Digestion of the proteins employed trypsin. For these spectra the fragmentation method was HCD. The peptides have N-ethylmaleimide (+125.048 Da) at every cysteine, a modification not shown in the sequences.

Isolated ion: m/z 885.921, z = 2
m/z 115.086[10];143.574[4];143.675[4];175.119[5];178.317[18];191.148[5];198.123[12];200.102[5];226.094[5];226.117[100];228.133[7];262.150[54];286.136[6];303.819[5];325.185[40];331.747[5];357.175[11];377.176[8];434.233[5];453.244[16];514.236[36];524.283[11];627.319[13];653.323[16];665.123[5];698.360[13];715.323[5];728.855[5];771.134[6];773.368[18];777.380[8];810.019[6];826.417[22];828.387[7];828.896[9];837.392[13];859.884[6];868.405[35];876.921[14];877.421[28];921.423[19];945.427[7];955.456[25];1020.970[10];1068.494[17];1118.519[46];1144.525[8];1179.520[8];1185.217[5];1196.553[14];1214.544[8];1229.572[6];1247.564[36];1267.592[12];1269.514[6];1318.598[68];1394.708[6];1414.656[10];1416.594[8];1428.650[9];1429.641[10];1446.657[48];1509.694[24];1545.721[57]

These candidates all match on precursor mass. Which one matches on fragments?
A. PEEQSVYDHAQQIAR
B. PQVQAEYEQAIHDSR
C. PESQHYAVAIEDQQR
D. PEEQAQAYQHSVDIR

Which one? B, PQVQAEYEQAIHDSR.

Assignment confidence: 99%
Peaks accounted for: 175.12 (y1) | 262.15 (y2) | 377.18 (y3) | 514.24 (y4) | 627.32 (y5) | 698.36 (y6) | 826.42 (y7) | 955.46 (y8) | 1118.52 (y9) | 1247.56 (y10) | 1318.60 (y11) | 1446.66 (y12) | 1545.72 (y13) | 773.37 (y13^2) | 837.39 (y14^2) | 226.12 (b2) | 325.19 (b3) | 453.24 (b4) | 524.28 (b5) | 653.32 (b6) | 945.43 (b8) | 1144.53 (b10) | 1509.69 (b13) | 1428.65 (y12-18) | 1429.64 (y12-17) | 715.32 (y12-17^2) | 828.39 (y14-18^2) | 198.12 (a2) | 876.92 (precursor-18^2) | 200.10 (QA internal) | 228.13 (QV internal) | 828.90 (y14-18^2 13C) | 877.42 (precursor-18^2 13C)